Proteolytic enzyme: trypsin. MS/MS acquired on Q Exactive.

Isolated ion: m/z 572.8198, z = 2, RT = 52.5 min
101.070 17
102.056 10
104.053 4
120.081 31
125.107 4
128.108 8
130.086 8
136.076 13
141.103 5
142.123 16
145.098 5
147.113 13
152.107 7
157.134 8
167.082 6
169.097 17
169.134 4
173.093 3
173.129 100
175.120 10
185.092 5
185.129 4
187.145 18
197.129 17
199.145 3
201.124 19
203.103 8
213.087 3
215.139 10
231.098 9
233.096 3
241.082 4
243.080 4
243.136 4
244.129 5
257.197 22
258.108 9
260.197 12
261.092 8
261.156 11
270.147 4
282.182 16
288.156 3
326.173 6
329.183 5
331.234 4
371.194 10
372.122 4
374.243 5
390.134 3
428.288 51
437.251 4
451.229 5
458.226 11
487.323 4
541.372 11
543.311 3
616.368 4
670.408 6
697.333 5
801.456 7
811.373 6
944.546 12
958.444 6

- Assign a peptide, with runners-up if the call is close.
  LTEMELPALK (99%)

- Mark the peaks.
  y1 147.113
y2 260.197
y3 331.234
y4 428.288
y5 541.372
y6 670.408
y7 801.456
b2 215.139
y1-NH3 130.086
b2-H2O 197.129
b3-H2O 326.173
a2 187.145
int. LPA 282.182
int. EME-H2O 372.122
int. EME 390.134
imm E 102.056
imm M 104.053
Another precursor seems to contribute: TVSLQELINK (2+), giving b2 201.124, y2 261.156, b3 288.156, y3 374.243, y4 487.323, y5 616.368, y8 944.546